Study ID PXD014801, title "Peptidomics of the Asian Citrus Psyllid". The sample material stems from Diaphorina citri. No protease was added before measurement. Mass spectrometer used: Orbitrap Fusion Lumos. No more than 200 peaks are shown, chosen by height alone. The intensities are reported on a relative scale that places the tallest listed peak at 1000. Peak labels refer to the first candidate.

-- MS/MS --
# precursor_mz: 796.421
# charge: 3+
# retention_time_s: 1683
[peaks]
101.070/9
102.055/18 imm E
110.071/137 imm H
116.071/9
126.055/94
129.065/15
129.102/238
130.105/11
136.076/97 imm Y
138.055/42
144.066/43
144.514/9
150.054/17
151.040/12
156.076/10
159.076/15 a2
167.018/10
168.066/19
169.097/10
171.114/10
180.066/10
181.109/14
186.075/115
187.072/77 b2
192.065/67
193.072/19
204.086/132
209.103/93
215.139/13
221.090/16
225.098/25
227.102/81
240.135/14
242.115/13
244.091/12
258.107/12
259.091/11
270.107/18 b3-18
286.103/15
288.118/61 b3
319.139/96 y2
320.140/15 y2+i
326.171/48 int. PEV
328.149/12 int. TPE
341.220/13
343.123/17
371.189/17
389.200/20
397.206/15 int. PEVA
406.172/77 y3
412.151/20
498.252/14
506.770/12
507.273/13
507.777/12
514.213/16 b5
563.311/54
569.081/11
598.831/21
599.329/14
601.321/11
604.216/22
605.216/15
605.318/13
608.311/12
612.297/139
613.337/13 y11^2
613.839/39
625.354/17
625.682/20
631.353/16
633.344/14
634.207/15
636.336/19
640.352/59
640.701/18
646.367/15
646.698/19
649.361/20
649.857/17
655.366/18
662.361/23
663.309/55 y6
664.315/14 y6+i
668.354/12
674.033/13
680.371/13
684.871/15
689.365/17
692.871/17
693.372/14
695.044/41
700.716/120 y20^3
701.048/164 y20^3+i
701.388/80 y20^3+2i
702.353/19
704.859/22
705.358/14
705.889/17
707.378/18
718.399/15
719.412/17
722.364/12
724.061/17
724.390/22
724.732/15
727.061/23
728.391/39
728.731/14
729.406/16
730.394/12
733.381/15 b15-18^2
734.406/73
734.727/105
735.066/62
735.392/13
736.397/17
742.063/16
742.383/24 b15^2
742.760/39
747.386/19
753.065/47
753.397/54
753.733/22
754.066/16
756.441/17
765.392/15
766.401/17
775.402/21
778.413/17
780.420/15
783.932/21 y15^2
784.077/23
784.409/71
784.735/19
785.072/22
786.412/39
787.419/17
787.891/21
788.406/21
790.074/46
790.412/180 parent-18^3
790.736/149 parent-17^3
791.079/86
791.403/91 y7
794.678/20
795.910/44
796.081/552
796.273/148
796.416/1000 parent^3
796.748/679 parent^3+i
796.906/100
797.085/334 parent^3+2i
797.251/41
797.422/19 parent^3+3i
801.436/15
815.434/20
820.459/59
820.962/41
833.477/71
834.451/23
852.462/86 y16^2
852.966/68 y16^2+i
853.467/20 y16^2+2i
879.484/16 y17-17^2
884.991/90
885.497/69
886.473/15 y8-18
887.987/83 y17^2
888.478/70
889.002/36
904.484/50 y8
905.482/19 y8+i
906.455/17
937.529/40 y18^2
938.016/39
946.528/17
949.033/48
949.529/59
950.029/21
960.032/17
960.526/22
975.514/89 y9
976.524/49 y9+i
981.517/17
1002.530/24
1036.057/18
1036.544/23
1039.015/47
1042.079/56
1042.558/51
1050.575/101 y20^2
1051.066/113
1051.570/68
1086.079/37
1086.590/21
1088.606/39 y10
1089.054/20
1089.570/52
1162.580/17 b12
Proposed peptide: ADTPEVAHAKAAHLALKSAVSHY
P(correct): 99%
Modified residues: none | Chemical formula: C106H167N31O32 | Calculated monoisotopic mass: 2386.2393 Da | Protein: RNA-binding protein 14-like (LOC103514029, A0A3Q0J847) | Organism: Diaphorina citri | Order not shown by the fragments: A1-D2, P4-E5, A9-A12, S18-V20, H22-Y23